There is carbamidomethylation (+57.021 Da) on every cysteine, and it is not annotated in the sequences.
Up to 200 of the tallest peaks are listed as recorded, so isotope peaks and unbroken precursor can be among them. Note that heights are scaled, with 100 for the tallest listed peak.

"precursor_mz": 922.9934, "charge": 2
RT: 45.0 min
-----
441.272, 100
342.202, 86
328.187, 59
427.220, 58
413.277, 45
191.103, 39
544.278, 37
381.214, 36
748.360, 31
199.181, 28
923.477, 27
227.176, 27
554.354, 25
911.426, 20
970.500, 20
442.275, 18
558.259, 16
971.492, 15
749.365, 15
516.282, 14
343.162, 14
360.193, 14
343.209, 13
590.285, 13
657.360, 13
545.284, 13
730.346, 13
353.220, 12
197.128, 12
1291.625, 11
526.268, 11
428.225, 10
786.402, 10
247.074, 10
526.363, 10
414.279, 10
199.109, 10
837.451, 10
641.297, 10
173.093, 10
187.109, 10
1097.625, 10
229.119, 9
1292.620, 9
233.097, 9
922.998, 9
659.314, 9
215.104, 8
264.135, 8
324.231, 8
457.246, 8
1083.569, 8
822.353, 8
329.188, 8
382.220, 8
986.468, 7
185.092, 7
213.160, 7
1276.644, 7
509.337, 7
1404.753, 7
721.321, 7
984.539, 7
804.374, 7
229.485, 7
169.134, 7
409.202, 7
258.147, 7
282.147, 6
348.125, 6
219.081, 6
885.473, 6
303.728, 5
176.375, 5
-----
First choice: IIDVLPSPVYPTIDMTA, 0.90
Modifications: none; Elemental formula: C85H137N17O26S; Residues whose order the peaks leave open: P6-V9, P11-M15, T16-A17
Identified fragments:
191.103 → y2
748.360 → y7
911.426 → y8
1291.625 → y12
227.176 → b2
342.202 → b3
441.272 → b4
554.354 → b5
1097.625 → b10
173.093 → y2-H2O
730.346 → y7-H2O
199.181 → a2
413.277 → a4
526.363 → a5
264.135 → int(PSP-H2O)
282.147 → int(PSP)
328.187 → int(IDV)
348.125 → int(DMT)
360.193 → int(PVY)
381.214 → int(PSPV)
427.220 → int(PTID)
457.246 → int(PVYP)
544.278 → int(PSPVY)
558.259 → int(PTIDM)
329.188 → int(IDV)+i
343.209 → b3+i
382.220 → int(PSPV)+i
414.279 → a4+i
428.225 → int(PTID)+i
442.275 → b4+i
545.284 → int(PSPVY)+i
749.365 → y7+i
1292.620 → y12+i

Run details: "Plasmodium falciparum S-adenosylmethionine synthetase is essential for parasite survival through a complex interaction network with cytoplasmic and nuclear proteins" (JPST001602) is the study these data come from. Conditions of this sample: organism: Plasmodium falciparum; strain: NF54; extract: streptavidin pull-down of biotinylated proteins; method: nanoLC-MS/MS Orbitrap Exploris 480 DDA positive mode. Cleaved with trypsin. Fragmentation: HCD.